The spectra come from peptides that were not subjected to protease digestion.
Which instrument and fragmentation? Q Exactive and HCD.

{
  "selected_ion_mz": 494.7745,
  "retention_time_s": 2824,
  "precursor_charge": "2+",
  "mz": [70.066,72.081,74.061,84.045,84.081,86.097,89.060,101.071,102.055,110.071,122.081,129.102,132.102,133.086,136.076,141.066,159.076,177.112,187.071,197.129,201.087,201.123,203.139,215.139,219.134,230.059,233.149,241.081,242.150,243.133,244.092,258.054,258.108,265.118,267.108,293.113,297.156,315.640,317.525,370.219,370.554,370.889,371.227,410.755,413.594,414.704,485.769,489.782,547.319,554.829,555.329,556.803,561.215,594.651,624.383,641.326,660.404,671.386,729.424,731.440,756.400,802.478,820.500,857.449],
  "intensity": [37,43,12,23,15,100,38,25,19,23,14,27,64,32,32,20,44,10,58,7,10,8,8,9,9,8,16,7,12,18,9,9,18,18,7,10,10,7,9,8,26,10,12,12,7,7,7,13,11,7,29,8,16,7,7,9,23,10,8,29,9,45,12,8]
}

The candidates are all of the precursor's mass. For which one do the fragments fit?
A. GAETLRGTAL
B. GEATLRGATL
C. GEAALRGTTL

Candidate C, GEAALRGTTL. Matched b and y ion counts: 5 for A, 8 for B and 10 for C.

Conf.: near certain, 99%
Peak identities:
L/I immonium 86.097
y1 132.102
b2 187.071
y8 802.478
a2 159.076
y7 731.440
y6 660.404
E-H2O immonium 84.045
E immonium 102.055
b3 258.108
y2 233.149
T immonium 74.061
y5 547.319
y2-H2O 215.139
b8 756.400
b9 857.449
precursor-H2O 2+ 485.769